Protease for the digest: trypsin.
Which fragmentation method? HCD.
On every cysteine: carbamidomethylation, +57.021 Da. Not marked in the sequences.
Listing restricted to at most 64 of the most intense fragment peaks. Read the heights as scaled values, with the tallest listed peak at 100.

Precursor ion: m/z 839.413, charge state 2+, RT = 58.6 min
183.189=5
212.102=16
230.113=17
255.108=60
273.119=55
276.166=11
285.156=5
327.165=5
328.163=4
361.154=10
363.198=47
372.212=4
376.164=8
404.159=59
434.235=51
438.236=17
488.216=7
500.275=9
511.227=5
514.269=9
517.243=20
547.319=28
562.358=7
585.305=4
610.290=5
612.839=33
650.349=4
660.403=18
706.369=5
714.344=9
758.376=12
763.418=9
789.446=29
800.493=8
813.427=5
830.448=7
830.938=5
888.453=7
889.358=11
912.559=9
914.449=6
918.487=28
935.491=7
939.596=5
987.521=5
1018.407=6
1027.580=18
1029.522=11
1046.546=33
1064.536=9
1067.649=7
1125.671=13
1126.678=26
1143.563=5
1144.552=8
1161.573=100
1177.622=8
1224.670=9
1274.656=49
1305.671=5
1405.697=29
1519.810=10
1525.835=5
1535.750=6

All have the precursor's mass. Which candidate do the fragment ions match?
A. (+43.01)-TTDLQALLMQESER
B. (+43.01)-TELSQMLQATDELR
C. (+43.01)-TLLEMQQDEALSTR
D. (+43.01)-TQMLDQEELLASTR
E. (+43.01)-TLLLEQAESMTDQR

D. In terms of matched b and y ions, the counts are 0 for A, 0 for B, 4 for C, 15 for D and 0 for E.

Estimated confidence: 99%
Fragment annotation:
| m/z | ion |
|---|---|
| 276.166 | y2 |
| 363.198 | y3 |
| 434.235 | y4 |
| 547.319 | y5 |
| 660.403 | y6 |
| 789.446 | y7 |
| 918.487 | y8 |
| 1046.546 | y9 |
| 1161.573 | y10 |
| 1274.656 | y11 |
| 1405.697 | y12 |
| 273.119 | b2 |
| 404.159 | b3 |
| 517.243 | b4 |
| 1018.407 | b8 |
| 1029.522 | y9-NH3 |
| 1143.563 | y10-H2O |
| 1144.552 | y10-NH3 |
| 758.376 | y13-H2O++ |
| 255.108 | b2-H2O |
| 376.164 | a3 |
| 488.216 | int QMLD |